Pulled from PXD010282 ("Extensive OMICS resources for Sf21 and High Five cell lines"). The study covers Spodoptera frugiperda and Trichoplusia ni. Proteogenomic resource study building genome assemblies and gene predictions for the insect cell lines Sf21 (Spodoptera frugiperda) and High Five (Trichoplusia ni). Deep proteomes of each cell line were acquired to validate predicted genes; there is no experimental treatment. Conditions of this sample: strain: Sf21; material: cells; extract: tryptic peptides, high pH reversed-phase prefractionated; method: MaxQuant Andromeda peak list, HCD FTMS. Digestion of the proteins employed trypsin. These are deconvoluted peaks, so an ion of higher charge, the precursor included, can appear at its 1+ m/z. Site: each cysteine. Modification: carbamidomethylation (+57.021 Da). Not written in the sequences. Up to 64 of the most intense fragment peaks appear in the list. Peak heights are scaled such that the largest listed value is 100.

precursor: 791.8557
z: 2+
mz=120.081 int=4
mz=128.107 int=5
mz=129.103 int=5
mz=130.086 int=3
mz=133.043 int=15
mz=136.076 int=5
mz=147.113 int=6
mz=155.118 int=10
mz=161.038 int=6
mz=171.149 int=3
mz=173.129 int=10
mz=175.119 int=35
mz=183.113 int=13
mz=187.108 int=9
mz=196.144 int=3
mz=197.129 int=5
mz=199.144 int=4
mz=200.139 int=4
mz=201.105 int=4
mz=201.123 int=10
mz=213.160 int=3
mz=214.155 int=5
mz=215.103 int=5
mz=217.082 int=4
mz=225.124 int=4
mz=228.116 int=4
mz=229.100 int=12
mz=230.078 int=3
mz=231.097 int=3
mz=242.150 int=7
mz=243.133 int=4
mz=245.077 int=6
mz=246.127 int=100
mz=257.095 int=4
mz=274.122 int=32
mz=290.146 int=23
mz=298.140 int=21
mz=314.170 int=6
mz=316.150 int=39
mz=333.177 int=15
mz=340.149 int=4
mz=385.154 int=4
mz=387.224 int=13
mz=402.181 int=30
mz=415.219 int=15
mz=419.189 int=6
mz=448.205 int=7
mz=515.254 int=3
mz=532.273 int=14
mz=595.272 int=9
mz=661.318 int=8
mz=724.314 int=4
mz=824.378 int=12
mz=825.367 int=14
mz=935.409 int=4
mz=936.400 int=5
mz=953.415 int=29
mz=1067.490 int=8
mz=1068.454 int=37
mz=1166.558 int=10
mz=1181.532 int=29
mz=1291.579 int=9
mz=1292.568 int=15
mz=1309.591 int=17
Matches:
  CLQLDEYELEDR | 99%
PTMs: only the fixed ones
Formula: C66H103N17O26S
Monoisotopic mass: 1581.6981 Da
Share of listed intensity explained: 60%
Bonds covered: 10 of 11
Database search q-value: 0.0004
Measured neutral mass: 1581.697 Da
Fragment assignments: 133.043 -> a(1), 136.076 -> Imm-Y, 175.119 -> y(1), 214.155 -> int. LQ-CO, 217.082 -> int. DE-CO, 225.124 -> int. EL-H2O, 242.150 -> int. LQ, 243.133 -> int. EL, 245.077 -> int. DE, 246.127 -> a(2), 274.122 -> b(2), 290.146 -> y(2), 385.154 -> b(3)-NH3, 402.181 -> b(3), 419.189 -> y(3), 532.273 -> y(4), 661.318 -> y(5), 824.378 -> y(6), 935.409 -> y(7)-H2O, 936.400 -> y(7)-NH3, 953.415 -> y(7), 1068.454 -> y(8), 1181.532 -> y(9), 1291.579 -> y(10)-H2O, 1292.568 -> y(10)-NH3, 1309.591 -> y(10)